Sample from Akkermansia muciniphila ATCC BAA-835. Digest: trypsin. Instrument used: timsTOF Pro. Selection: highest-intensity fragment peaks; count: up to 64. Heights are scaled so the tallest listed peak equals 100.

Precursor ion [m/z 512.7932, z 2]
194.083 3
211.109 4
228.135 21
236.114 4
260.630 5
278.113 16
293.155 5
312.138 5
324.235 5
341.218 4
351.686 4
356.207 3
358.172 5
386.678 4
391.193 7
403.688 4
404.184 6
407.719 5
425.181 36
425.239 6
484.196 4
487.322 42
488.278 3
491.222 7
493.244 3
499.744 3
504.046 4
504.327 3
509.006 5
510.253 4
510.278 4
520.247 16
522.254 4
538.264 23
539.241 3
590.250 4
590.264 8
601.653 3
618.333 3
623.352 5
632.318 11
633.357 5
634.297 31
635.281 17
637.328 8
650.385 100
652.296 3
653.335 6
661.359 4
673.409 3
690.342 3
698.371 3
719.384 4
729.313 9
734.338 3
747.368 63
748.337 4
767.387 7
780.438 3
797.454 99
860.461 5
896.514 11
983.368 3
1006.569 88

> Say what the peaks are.
y5	650.385
y6	797.454
y4	487.322
int. FYN	425.181
b5-H2O	634.297
b4	538.264
b2	228.135
b5-NH3	635.281
int. YN	278.113
y7	896.514
b7-H2O	860.461
b3-NH3	358.172
y5-NH3	633.357
int. NLI	341.218
b2-NH3	211.109

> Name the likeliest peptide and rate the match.
QVFYNLIK [very strong, 99%]

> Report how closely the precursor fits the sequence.
That is an error of -3.4 ppm, since the calculated m/z is 512.7949.

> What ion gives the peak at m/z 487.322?
The peak at m/z 487.322 is assigned to y4, which represents the last 4 residues (NLIK), charge 1+.

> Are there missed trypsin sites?
It has none.